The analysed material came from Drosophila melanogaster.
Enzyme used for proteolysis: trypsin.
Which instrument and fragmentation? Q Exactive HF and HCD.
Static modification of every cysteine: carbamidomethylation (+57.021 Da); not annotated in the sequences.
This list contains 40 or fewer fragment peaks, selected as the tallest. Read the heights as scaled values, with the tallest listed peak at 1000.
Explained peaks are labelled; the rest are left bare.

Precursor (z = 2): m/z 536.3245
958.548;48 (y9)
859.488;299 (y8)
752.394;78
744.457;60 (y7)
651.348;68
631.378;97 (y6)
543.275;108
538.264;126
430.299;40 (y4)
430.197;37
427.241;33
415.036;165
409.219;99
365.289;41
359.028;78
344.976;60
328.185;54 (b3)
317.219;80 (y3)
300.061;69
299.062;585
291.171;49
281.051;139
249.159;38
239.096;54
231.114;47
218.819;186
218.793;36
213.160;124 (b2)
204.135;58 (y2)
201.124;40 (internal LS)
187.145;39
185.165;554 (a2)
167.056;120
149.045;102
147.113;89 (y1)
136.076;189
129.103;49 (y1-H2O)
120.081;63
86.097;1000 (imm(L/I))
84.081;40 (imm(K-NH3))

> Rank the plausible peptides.
IVDLSNLLGK 99%

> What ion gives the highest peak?
m/z 86.097: imm(L/I), the immonium ion of leucine or isoleucine.

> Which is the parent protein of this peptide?
Ankyrin 2, isoform U (Ank2, M9MRX4), residues 1423 to 1432.

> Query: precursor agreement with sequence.
That is an error of +0.8 ppm, since the calculated m/z is 536.3241.